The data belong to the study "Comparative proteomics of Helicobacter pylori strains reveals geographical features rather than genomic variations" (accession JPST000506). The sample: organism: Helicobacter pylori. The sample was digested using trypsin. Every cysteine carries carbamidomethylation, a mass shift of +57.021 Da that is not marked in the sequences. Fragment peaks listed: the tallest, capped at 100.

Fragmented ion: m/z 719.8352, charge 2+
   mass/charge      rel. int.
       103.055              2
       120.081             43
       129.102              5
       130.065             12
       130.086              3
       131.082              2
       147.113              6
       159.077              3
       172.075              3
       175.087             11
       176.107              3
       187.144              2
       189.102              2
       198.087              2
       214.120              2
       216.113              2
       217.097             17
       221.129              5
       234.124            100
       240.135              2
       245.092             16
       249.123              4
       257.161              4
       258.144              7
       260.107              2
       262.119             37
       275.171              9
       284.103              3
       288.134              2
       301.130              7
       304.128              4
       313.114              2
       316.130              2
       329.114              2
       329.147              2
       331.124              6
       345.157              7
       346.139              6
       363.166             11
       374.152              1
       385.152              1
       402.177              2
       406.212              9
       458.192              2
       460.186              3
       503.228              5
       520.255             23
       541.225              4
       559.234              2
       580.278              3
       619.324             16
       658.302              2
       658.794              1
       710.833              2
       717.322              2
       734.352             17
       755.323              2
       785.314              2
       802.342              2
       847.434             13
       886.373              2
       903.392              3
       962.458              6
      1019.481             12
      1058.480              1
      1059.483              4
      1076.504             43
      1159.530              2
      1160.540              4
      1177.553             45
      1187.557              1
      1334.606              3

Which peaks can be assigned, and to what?
147.113 = y1 +K; 275.171 = y2 +Q; 406.212 = y3 +M; 520.255 = y4 +N; 619.324 = y5 +V; 734.352 = y6 +D; 847.434 = y7 +L; 962.458 = y8 +D; 1019.481 = y9 +G; 1076.504 = y10 +G; 1177.553 = y11 +T; 262.119 = b2 +NF; 363.166 = b3 +T; 129.102 = y1-H2O; 130.086 = y1-NH3; 257.161 = y2-H2O; 258.144 = y2-NH3; 503.228 = y4-NH3; 717.322 = y6-NH3; 1059.483 = y10-NH3; 580.278 = y11-H2O^2+; 245.092 = b2-NH3; 345.157 = b3-H2O; 346.139 = b3-NH3; 402.177 = b4-H2O; 460.186 = b5-NH3; 802.342 = b8-H2O; 234.124 = a2; 710.833 = p-H2O^2+; 131.082 = internal-TG-CO; 159.077 = internal-TG; 214.120 = internal-VN; 221.129 = internal-FT-CO; 249.123 = internal-FT; 260.107 = internal-MQ; 329.147 = internal-DVN; 331.124 = internal-TGGD; 374.152 = internal-NMQ; 120.081 = imm. F

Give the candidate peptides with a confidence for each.
1. NFTGGDLDVNMQK, probability 0.99